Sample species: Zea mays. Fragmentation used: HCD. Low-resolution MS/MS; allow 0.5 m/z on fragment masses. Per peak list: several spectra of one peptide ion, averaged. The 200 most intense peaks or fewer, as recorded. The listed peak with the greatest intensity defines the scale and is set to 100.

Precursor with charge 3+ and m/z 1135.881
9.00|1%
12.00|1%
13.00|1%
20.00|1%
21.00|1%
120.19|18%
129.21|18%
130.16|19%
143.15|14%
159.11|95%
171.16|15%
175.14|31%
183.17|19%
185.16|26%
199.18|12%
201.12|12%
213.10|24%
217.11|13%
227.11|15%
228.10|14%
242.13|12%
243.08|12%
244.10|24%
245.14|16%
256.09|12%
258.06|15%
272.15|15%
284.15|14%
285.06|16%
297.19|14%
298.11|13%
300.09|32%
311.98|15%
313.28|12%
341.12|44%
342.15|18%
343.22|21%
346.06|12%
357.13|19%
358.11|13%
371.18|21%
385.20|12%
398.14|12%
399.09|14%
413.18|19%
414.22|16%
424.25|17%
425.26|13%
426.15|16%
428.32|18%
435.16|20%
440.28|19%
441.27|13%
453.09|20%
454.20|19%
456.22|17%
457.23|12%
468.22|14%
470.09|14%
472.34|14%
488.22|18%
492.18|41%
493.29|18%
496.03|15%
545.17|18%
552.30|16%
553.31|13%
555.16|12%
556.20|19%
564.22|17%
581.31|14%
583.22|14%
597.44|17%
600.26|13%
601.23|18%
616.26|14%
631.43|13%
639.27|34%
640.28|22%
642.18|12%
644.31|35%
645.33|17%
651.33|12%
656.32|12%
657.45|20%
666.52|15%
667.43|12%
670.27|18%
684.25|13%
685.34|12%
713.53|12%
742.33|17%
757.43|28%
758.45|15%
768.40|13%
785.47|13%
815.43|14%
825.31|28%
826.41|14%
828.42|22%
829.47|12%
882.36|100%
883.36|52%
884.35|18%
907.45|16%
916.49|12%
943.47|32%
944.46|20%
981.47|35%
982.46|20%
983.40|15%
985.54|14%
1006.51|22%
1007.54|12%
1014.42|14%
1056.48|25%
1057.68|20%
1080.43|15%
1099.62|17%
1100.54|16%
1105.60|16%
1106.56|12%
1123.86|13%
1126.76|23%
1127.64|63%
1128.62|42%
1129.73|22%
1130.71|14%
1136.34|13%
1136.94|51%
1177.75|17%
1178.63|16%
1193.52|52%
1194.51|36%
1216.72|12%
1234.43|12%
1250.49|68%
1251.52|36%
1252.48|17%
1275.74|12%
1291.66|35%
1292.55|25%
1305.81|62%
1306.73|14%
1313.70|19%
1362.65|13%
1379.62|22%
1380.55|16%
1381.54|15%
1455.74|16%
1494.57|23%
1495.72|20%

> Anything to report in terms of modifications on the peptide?
No, none to report.

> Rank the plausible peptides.
KSEEAVLADLAWLGLEWDEGPDVGGEFGPYR
Confidence: 0.99

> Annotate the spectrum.
immonium F	120.19
immonium W	159.11
y1	175.14
y3	435.16
b9++	472.34
y4	492.18
y4 M+1	493.29
b5	545.17
b11++	564.22
y5	639.27
b6	644.31
b6 M+1	645.33
b12++	657.45
b14++	742.33
b7	757.43
b7 M+1	758.45
y6	768.40
y7	825.31
y7 M+1	826.41
b8	828.42
b8 M+1	829.47
y8	882.36
y8 M+1	883.36
b9	943.47
b9 M+1	944.46
y9	981.47
y9 M+1	982.46
b10	1056.48
b11	1127.64
b11 M+1	1128.62
y11	1193.52
y11 M+1	1194.51
y12	1250.49
y12 M+1	1251.52
b12	1313.70
y13	1379.62
y13 M+1	1380.55
y14	1494.57
y14 M+1	1495.72

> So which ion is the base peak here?
The peak at m/z 882.36 is y8: the last 8 residues (GGEFGPYR), charge 1+.

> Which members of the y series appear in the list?
y1, y3, y4, y5, y6, y7, y8, y9, y11, y12, y13 and y14.

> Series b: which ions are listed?
b5, b6, b7, b8, b9, b10, b11, b12 and b14.